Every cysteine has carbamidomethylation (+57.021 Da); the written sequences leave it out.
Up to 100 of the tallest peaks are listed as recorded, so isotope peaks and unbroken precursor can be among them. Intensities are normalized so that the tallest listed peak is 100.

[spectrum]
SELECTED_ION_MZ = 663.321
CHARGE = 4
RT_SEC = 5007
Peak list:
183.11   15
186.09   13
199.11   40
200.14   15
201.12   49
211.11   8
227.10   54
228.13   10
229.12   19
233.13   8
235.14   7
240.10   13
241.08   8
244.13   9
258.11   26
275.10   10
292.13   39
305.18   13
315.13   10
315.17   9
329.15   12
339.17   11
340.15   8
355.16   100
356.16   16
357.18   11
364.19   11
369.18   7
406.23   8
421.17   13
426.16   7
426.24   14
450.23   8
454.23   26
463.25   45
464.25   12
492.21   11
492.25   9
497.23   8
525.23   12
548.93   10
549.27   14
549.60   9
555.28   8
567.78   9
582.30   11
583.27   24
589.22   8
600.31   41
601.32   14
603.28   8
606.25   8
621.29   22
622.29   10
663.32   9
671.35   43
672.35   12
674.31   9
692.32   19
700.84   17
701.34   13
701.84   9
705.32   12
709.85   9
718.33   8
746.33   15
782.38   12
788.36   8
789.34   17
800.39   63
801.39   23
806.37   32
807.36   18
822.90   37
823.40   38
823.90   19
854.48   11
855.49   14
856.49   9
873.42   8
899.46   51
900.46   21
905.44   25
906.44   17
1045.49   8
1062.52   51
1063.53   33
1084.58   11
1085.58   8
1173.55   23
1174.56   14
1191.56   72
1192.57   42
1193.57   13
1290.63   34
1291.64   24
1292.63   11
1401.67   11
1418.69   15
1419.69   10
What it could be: {"SLYQEANVTPEQVEYVEAHGTGTK": 0.99}
Modifications: none
Calculated mass: 2649.2558 Da
Backbone bonds with an ion: 19 of 23
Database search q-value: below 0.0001
Neutral mass: 2649.255 Da
Assignments: 183.11 is b2-H2O; 186.09 is internal-AN; 199.11 is internal-TP; 200.14 is internal-QV-CO; 201.12 is b2; 211.11 is internal-VE-H2O; 227.10 is internal-PE; 228.13 is internal-QV; 229.12 is internal-VE; 240.10 is internal-QE-H2O; 258.11 is internal-QE; 292.13 is internal-YQ; 305.18 is y3; 315.13 is internal-EAN; 315.17 is internal-NVT; 329.15 is internal-QEA; 339.17 is internal-EQV-H2O; 355.16 is internal-PEQ; 356.16 is internal-PEQ isotope; 357.18 is internal-EQV; 364.19 is b3; 406.23 is y4; 421.17 is internal-YQE; 450.23 is y9^2+; 454.23 is internal-PEQV; 463.25 is y5; 464.25 is a4; 492.21 is internal-YQEA; 492.25 is b4; 548.93 is y15^3+; 549.27 is y15^3+ isotope; 549.60 is y15^3+ 2nd isotope; 582.30 is y6-H2O; 583.27 is internal-PEQVE; 600.31 is y6; 601.32 is y6 isotope; 603.28 is b5-H2O; 621.29 is b5; 622.29 is b5 isotope; 663.32 is parent^4+; 671.35 is y7; 672.35 is y7 isotope; 674.31 is b6-H2O; 692.32 is b6; 700.84 is y13-H2O^2+; 701.34 is y13-H2O^2+ isotope; 701.84 is y13-H2O^2+ 2nd isotope; 709.85 is y13^2+; 746.33 is internal-PEQVEY; 782.38 is y8-H2O; 788.36 is b7-H2O; 789.34 is b7-NH3; 800.39 is y8; 801.39 is y8 isotope; 806.37 is b7; 807.36 is b7 isotope; 822.90 is y15^2+; 823.40 is y15^2+ isotope; 823.90 is y15^2+ 2nd isotope; 873.42 is y16^2+; 899.46 is y9; 900.46 is y9 isotope; 905.44 is b8; 906.44 is b8 isotope; 1045.49 is y10-NH3; 1062.52 is y10; 1063.53 is y10 isotope; 1173.55 is b21^2+; 1191.56 is y11; 1192.57 is y11 isotope; 1193.57 is y11 2nd isotope; 1290.63 is y12; 1291.64 is y12 isotope; 1292.63 is y12 2nd isotope; 1401.67 is y13-NH3; 1418.69 is y13; 1419.69 is y13 isotope

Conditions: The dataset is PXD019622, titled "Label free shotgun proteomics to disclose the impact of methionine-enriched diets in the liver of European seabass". Sample origin: Dicentrarchus labrax. The proteins underwent trypsin digestion. Instrument used: Q Exactive.